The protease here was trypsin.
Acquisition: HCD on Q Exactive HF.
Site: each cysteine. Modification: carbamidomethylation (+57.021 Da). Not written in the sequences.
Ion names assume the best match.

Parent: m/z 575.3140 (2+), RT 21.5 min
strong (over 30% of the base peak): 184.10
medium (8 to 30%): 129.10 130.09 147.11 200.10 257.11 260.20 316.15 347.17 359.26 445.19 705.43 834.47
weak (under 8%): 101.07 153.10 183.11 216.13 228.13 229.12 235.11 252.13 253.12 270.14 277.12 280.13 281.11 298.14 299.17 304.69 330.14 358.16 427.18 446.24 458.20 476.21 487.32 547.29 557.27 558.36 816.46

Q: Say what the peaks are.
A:
y1 147.11
y2 260.20
y3 359.26
y4 487.32
y5 558.36
y6 705.43
y7 834.47
b2 316.15
b3 445.19
y1-H2O 129.10
y1-NH3 130.09
y7-H2O 816.46
b2-H2O 298.14
b3-H2O 427.18
int AQV 299.17
int FAQ 347.17
int FAQV 446.24
int EFAQ 476.21
imm Q 101.07

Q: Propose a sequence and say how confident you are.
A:
1) SK(+100.02)EFAQVIK [near certain]

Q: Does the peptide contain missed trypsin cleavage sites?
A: No missed sites.

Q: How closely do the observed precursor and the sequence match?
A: A theoretical m/z of 575.3111 puts the error at +5.0 ppm.

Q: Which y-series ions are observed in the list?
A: y1, y2, y3, y4, y5, y6 and y7.